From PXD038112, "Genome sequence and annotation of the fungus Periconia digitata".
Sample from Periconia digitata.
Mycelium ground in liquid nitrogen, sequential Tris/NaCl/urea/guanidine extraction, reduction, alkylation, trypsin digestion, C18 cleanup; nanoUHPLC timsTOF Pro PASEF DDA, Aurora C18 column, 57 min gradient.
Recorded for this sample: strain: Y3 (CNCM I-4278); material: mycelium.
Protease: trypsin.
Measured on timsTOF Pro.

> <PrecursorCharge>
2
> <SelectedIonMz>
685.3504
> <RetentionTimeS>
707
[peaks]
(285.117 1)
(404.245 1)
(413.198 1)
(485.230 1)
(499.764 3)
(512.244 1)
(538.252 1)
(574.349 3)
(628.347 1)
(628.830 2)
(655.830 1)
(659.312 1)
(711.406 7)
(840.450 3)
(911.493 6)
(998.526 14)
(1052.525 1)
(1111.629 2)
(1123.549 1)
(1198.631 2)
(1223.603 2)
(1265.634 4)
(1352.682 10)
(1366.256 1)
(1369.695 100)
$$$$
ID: NGSISAEHGLGVTK
Match confidence: 99%
Not ruled out: -
Precursor error: -9.8 ppm
Bonds covered: 11 of 13
Source protein: D-2-hydroxyglutarate dehydrogenase, mitochondrial (PDIGIT_LOCUS2488, A0A9W4XLI2)
Residues: 504-517
Taxon: Periconia digitata
Neutral mass: 1368.686 Da
Peak identities: 404.245 = y4 | 574.349 = y6 +GL | 711.406 = y7 +H | 840.450 = y8 +E | 911.493 = y9 +A | 998.526 = y10 +S | 499.764 = y10(2+) | 1111.629 = y11 +I | 1198.631 = y12 +S | 628.347 = y13(2+) +G | 659.312 = b7 | 512.244 = b11(2+) | 1223.603 = b13 +VT | 1369.695 = precursor